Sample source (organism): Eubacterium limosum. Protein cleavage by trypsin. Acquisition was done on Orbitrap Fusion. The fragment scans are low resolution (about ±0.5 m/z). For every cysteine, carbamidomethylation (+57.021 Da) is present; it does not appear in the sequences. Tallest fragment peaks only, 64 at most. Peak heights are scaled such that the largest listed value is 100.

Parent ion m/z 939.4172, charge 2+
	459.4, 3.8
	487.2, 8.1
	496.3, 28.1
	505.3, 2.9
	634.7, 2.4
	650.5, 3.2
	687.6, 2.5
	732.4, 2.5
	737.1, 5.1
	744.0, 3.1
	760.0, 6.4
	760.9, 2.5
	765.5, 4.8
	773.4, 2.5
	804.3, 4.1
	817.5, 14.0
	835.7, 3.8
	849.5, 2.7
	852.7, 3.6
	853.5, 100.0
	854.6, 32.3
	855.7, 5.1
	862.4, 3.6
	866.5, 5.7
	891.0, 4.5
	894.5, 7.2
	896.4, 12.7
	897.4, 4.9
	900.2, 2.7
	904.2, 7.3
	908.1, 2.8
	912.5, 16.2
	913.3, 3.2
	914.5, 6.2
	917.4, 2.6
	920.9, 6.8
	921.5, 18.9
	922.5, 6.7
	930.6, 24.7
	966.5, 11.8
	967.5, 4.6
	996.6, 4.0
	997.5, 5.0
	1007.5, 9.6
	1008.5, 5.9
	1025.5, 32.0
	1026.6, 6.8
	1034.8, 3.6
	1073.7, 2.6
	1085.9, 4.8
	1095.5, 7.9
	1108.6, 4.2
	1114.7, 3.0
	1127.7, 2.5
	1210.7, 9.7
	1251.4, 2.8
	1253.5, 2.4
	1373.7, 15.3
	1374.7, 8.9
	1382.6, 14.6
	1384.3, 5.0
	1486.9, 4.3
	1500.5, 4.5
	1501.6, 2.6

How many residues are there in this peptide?
15 residues in total.

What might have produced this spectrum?
EDFIYDEIPMEPHDK
Certainty: almost certain

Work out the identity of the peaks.
487.2 b_4-H2O
496.3 y_4
505.3 b_4
744.0 y_12²⁺
765.5 b_6-H2O
817.5 y_13²⁺
853.5 y_7
854.6 y_7+i
912.5 b_7
913.3 b_7+i
930.6 precursor-H2O²⁺
966.5 y_8
967.5 y_8+i
997.5 a_8
1007.5 b_8-H2O
1008.5 b_8-H2O+i
1025.5 b_8
1026.6 b_8+i
1095.5 y_9
1210.7 y_10
1373.7 y_11
1374.7 y_11+i
1382.6 b_11

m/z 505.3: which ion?
That's b_4 at m/z 505.3, in other words the first 4 residues (EDFI), charge 1+.